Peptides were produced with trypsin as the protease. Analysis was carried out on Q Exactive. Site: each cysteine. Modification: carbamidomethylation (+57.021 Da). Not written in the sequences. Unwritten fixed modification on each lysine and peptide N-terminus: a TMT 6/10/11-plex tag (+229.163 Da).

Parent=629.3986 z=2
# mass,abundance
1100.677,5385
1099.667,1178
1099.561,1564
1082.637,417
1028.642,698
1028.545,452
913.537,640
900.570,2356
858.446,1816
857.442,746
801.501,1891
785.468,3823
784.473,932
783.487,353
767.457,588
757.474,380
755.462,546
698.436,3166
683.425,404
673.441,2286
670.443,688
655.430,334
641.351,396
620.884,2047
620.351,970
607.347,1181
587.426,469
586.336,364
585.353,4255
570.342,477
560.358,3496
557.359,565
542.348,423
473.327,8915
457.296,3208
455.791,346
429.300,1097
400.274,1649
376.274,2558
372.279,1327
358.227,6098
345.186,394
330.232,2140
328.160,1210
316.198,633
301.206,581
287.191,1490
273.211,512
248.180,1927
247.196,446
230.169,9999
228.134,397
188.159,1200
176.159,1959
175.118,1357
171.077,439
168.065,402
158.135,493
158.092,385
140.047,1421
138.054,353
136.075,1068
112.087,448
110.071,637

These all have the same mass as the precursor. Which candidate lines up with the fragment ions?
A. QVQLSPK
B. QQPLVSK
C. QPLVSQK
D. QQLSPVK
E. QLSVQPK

Option A. Counting the matched b and y ions gives 11 for A, 3 for B, 3 for C, 3 for D and 5 for E.

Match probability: 0.99
Identified fragments: 376.274 (y1), 473.327 (y2), 560.358 (y3), 673.441 (y4), 801.501 (y5), 900.570 (y6), 358.227 (b1), 457.296 (b2), 585.353 (b3), 698.436 (b4), 785.468 (b5), 542.348 (y3-H2O), 655.430 (y4-H2O), 783.487 (y5-H2O), 784.473 (y5-NH3), 767.457 (b5-H2O), 330.232 (a1), 429.300 (a2), 557.359 (a3), 670.443 (a4), 757.474 (a5), 620.884 (prec-NH3(2+)), 228.134 (VQ internal), 230.169 (intact tag)